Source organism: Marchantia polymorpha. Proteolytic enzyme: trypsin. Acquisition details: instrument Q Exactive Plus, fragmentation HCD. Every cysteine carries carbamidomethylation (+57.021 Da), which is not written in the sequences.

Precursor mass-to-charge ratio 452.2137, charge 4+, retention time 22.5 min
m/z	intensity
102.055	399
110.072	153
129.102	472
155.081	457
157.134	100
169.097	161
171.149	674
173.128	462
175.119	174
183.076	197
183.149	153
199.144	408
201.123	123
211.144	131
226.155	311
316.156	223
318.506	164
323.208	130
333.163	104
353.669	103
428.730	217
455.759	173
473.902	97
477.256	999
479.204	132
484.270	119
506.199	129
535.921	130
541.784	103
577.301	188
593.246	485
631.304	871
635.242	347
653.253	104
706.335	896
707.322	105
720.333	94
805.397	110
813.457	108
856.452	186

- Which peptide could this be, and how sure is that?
  1. EADAHEAEPPKPETER (99%)

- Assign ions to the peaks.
  102.055 (a1) | 110.072 (immonium H) | 175.119 (y1) | 183.076 (b2-H2O) | 226.155 (internal PK) | 316.156 (y5^2) | 318.506 (y8^3) | 323.208 (internal PPK) | 428.730 (y7^2) | 473.902 (y12^3) | 477.256 (y8^2) | 506.199 (b5-H2O) | 535.921 (y14^3) | 577.301 (y10^2) | 631.304 (y5) | 635.242 (b6-H2O) | 653.253 (b6) | 856.452 (y7)

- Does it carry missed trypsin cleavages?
  No missed sites.

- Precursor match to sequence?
  Compared with the calculated m/z (452.2130), the error amounts to +1.6 ppm.

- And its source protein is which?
  RING-type domain-containing protein (AXG93_2550s1060, A0A176VLC9), residues 156 to 171; the same sequence is also encoded elsewhere (other genes: 1).

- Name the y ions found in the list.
  y1, y5, y7, y8, y10, y12 and y14.